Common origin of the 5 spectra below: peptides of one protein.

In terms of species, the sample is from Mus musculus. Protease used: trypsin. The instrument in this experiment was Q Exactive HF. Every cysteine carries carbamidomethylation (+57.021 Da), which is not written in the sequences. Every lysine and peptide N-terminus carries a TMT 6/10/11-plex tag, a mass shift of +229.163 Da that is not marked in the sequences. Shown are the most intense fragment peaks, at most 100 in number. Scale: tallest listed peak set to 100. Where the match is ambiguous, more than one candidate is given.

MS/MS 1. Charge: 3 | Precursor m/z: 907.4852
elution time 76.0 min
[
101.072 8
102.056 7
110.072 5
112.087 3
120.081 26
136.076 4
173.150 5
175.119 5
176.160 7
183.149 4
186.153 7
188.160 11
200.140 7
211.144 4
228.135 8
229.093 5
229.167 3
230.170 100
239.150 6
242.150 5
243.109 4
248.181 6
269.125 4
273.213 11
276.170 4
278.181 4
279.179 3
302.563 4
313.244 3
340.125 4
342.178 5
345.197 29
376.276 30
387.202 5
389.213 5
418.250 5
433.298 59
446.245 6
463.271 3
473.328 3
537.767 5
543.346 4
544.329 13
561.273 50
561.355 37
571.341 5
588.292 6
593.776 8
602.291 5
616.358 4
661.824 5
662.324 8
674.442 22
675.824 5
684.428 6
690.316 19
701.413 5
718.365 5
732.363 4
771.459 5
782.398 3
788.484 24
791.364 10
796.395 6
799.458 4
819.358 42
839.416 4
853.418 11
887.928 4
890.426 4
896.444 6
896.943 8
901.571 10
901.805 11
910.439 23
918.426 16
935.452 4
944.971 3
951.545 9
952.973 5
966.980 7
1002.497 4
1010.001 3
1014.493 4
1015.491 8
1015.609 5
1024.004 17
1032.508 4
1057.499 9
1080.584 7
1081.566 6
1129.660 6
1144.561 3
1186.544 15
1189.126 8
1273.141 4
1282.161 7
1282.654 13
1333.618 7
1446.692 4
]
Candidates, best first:
1. DTDEEVREFLQNNLNLQGK, probability 99%
What each peak is:
* 376.276 = y1+
* 433.298 = y2+
* 561.355 = y3+
* 674.442 = y4+
* 788.484 = y5+
* 901.571 = y6+
* 1015.609 = y7+
* 1129.660 = y8+
* 951.545 = y14++
* 1080.584 = y16++
* 345.197 = b1+
* 446.245 = b2+
* 561.273 = b3+
* 690.316 = b4+
* 819.358 = b5+
* 918.426 = b6+
* 537.767 = b7++
* 602.291 = b8++
* 675.824 = b9++
* 732.363 = b10++
* 796.395 = b11++
* 853.418 = b12++
* 910.439 = b13++
* 966.980 = b14++
* 1024.004 = b15++
* 543.346 = y3-H2O+
* 544.329 = y3-NH3+
* 771.459 = y5-NH3+
* 1057.499 = b7-NH3+
* 1186.544 = b8-NH3+
* 593.776 = b8-NH3++
* 1333.618 = b9-NH3+
* 1446.692 = b10-NH3+
* 1015.491 = b15-NH3++
* 418.250 = a2+
* 662.324 = a4+
* 791.364 = a5+
* 890.426 = a6+
* 901.805 = p-NH3+++
* 200.140 = int(NL-CO)
* 228.135 = int(NL)
* 229.093 = int(NN)
* 242.150 = int(LQ)
* 243.109 = int(QN)
* 342.178 = int(NNL)
* 101.072 = Q immonium
* 102.056 = E immonium
* 112.087 = R-NH3 immonium
* 120.081 = F immonium
* 230.170 = intact tag

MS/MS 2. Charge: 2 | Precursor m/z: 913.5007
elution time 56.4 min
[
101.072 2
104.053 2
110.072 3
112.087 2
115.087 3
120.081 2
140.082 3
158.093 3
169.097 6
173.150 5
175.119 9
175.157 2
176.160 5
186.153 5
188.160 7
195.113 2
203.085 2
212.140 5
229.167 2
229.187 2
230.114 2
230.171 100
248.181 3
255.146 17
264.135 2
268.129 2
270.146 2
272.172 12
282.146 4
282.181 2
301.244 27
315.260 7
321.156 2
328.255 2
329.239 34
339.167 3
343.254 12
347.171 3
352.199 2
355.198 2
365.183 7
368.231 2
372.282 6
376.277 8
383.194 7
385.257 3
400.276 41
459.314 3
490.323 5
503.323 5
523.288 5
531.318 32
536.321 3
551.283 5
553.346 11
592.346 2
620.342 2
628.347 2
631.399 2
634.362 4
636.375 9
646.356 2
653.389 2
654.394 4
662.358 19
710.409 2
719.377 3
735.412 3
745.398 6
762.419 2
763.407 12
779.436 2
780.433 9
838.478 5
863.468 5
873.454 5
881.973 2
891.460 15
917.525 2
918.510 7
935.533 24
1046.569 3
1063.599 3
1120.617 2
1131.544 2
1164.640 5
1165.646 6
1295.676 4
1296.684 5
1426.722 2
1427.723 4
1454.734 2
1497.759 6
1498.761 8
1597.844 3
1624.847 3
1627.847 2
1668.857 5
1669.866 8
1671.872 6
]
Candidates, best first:
1. VAMMTQPPSTPALPR, probability 99%
What each peak is:
* 175.119 = y1+
* 272.172 = y2+
* 385.257 = y3+
* 553.346 = y5+
* 654.394 = y6+
* 838.478 = y8+
* 935.533 = y9+
* 1063.599 = y10+
* 1164.640 = y11+
* 1295.676 = y12+
* 1426.722 = y13+
* 1497.759 = y14+
* 329.239 = b1+
* 400.276 = b2+
* 531.318 = b3+
* 662.358 = b4+
* 763.407 = b5+
* 891.460 = b6+
* 158.093 = y1-NH3+
* 255.146 = y2-NH3+
* 368.231 = y3-NH3+
* 536.321 = y5-NH3+
* 917.525 = y9-H2O+
* 918.510 = y9-NH3+
* 1046.569 = y10-NH3+
* 745.398 = b5-H2O+
* 873.454 = b6-H2O+
* 301.244 = a1+
* 372.282 = a2+
* 503.323 = a3+
* 634.362 = a4+
* 735.412 = a5+
* 863.468 = a6+
* 169.097 = int(PA)
* 195.113 = int(PP)
* 203.085 = int(AM)
* 230.114 = int(TQ)
* 264.135 = int(PPS-H2O)
* 270.146 = int(TPA)
* 282.146 = int(PPS)
* 282.181 = int(PAL)
* 383.194 = int(PPST)
* 551.283 = int(PPSTPA)
* 101.072 = Q immonium
* 104.053 = M immonium
* 112.087 = R-NH3 immonium
* 230.171 = intact tag
* 1165.646 = y11+ M+1
* 1296.684 = y12+ M+1
* 1427.723 = y13+ M+1
* 1498.761 = y14+ M+1

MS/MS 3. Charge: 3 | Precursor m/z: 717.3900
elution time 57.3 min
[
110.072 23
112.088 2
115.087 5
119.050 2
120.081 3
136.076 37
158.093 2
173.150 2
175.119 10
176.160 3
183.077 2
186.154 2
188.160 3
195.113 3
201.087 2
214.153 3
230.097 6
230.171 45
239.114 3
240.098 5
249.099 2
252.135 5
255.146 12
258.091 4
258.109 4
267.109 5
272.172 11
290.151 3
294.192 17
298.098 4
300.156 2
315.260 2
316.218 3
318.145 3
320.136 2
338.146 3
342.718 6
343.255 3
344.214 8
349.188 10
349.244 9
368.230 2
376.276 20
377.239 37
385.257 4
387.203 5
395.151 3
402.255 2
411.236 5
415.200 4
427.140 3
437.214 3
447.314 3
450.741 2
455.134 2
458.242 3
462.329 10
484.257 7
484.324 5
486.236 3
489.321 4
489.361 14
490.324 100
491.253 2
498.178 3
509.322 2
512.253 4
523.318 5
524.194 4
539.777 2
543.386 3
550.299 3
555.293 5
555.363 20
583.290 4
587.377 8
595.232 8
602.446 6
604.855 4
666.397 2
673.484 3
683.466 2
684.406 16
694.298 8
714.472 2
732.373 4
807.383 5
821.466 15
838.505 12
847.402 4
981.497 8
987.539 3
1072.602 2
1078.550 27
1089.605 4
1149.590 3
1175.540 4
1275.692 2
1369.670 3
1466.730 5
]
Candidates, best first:
1. FLPPPGYAPCHEAVLPR, probability 99%
What each peak is:
* 175.119 = y1+
* 272.172 = y2+
* 385.257 = y3+
* 484.324 = y4+
* 555.363 = y5+
* 684.406 = y6+
* 821.466 = y7+
* 411.236 = y7++
* 981.497 = y8+
* 491.253 = y8++
* 1078.550 = y9+
* 539.777 = y9++
* 1149.590 = y10+
* 1369.670 = y12+
* 377.239 = b1+
* 490.324 = b2+
* 587.377 = b3+
* 838.505 = b6+
* 1072.602 = b8+
* 158.093 = y1-NH3+
* 255.146 = y2-NH3+
* 368.230 = y3-NH3+
* 666.397 = y6-H2O+
* 349.244 = a1+
* 462.329 = a2+
* 183.077 = int(EA-H2O)
* 195.113 = int(PP)
* 201.087 = int(EA)
* 230.097 = int(PC-CO)
* 239.114 = int(HE-CO)
* 249.099 = int(HE-H2O)
* 252.135 = int(PPG)
* 258.091 = int(PC)
* 267.109 = int(HE)
* 298.098 = int(CH)
* 300.156 = int(EAV)
* 318.145 = int(PGY)
* 320.136 = int(HEA-H2O)
* 338.146 = int(HEA)
* 349.188 = int(PPPG)
* 395.151 = int(PCH)
* 415.200 = int(PPGY)
* 427.140 = int(CHE)
* 437.214 = int(HEAV)
* 486.236 = int(PPGYA)
* 498.178 = int(CHEA)
* 512.253 = int(PPPGY)
* 524.194 = int(PCHE)
* 583.290 = int(PPPGYA)
* 595.232 = int(PCHEA)
* 694.298 = int(PCHEAV)
* 110.072 = H immonium
* 112.088 = R-NH3 immonium
* 120.081 = F immonium
* 136.076 = Y immonium
* 230.171 = intact tag

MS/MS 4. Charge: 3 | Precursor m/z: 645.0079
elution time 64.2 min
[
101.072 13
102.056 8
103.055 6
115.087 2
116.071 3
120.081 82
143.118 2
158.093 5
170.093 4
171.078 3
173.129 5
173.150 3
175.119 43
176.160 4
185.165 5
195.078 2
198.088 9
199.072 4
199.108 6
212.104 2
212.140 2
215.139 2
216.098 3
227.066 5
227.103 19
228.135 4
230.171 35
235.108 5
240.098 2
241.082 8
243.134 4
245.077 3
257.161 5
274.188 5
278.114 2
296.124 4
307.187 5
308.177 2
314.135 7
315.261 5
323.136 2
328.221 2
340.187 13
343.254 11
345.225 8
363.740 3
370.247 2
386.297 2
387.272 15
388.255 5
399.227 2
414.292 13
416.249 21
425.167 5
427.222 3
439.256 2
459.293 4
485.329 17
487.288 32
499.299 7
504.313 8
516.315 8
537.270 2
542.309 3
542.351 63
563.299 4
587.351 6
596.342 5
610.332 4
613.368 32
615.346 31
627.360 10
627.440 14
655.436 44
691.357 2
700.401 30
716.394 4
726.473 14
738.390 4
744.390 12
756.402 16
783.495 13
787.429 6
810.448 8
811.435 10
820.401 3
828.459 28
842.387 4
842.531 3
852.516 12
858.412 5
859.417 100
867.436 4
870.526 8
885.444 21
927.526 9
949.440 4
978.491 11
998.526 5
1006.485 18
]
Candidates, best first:
1. WAQEDFVQSPELVR, probability 99%
What each peak is:
* 175.119 = y1+
* 274.188 = y2+
* 387.272 = y3+
* 516.315 = y4+
* 613.368 = y5+
* 307.187 = y5++
* 700.401 = y6+
* 828.459 = y7+
* 927.526 = y8+
* 416.249 = b1+
* 487.288 = b2+
* 615.346 = b3+
* 744.390 = b4+
* 859.417 = b5+
* 1006.485 = b6+
* 158.093 = y1-NH3+
* 257.161 = y2-NH3+
* 370.247 = y3-NH3+
* 596.342 = y5-NH3+
* 810.448 = y7-H2O+
* 811.435 = y7-NH3+
* 842.387 = b5-NH3+
* 388.255 = a1+
* 459.293 = a2+
* 587.351 = a3+
* 716.394 = a4+
* 978.491 = a6+
* 198.088 = int(QS-H2O)
* 199.108 = int(PE-CO)
* 215.139 = int(EL-CO)
* 216.098 = int(QS)
* 227.066 = int(ED-H2O)
* 227.103 = int(PE)
* 228.135 = int(VQ)
* 243.134 = int(EL)
* 245.077 = int(ED)
* 296.124 = int(SPE-H2O)
* 314.135 = int(SPE)
* 340.187 = int(PEL)
* 427.222 = int(SPEL)
* 439.256 = int(PELV)
* 101.072 = Q immonium
* 102.056 = E immonium
* 120.081 = F immonium
* 230.171 = intact tag

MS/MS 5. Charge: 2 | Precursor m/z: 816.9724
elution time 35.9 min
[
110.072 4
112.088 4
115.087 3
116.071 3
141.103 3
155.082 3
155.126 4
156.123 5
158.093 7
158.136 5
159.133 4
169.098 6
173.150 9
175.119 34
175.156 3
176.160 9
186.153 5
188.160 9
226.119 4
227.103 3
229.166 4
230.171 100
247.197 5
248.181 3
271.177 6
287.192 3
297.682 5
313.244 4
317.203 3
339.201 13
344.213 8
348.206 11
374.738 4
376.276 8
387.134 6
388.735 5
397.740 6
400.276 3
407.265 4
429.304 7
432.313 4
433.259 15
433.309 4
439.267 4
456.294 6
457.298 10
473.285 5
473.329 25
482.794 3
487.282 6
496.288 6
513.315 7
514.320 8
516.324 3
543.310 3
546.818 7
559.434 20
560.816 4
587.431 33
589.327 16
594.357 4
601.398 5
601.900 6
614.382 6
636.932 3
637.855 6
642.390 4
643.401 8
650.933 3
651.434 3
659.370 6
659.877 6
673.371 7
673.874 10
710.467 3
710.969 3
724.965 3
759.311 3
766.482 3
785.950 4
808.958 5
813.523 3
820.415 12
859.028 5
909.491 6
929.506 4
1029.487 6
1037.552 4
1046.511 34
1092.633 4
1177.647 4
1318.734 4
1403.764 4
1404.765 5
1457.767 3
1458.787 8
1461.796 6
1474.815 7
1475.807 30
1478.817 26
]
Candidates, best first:
1. KPECFGPALR, probability 99%
What each peak is:
* 175.119 = y1+
* 456.294 = y4+
* 513.315 = y5+
* 820.415 = y7+
* 1046.511 = y9+
* 587.431 = b1+
* 813.523 = b3+
* 560.816 = b5++
* 1177.647 = b6+
* 589.327 = b6++
* 637.855 = b7++
* 673.371 = b8++
* 158.093 = y1-NH3+
* 271.177 = y2-NH3+
* 439.267 = y4-NH3+
* 496.288 = y5-NH3+
* 1029.487 = y9-NH3+
* 559.434 = a1+
* 226.119 = int(GPA)
* 339.201 = int(GPAL)
* 387.134 = int(PEC)
* 112.088 = R-NH3 immonium
* 230.171 = intact tag
* 673.874 = b8++ M+1

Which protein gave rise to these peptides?
Ryanodine receptor 1 (Ryr1, E9PZQ0).